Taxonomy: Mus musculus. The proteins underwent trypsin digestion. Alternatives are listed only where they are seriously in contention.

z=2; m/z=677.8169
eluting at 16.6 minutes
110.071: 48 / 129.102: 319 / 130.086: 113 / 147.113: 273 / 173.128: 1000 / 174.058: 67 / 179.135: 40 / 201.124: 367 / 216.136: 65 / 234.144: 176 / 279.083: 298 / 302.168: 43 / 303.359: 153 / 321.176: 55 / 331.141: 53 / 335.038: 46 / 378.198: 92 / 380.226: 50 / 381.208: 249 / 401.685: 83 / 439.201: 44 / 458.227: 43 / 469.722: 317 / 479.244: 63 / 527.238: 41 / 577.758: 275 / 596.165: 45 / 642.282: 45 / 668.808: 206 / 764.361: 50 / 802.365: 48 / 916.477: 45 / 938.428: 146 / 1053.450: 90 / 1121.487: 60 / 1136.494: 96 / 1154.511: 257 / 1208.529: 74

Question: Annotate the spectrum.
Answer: 147.113 is y1 +K, 234.144 is y2 +S, 321.176 is y3 +S, 378.198 is y4 +G, 479.244 is y5 +T, 938.428 is y8 +C(pam)RE, 469.722 is y8(2+), 1053.450 is y9 +D, 527.238 is y9(2+), 1154.511 is y10 +T, 577.758 is y10(2+), 201.124 is b2 +SI, 302.168 is b3 +T, 1121.487 is b10, 1208.529 is b11 +S, 129.102 is y1-18, 130.086 is y1-17, 216.136 is y2-18, 1136.494 is y10-18, 173.128 is a2, 668.808 is prec-18(2+)

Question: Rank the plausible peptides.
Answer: SITDC(pam)RETGSSK, confident, 99%

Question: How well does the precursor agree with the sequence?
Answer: theoretical_mz=677.8170; error=-0.1 ppm.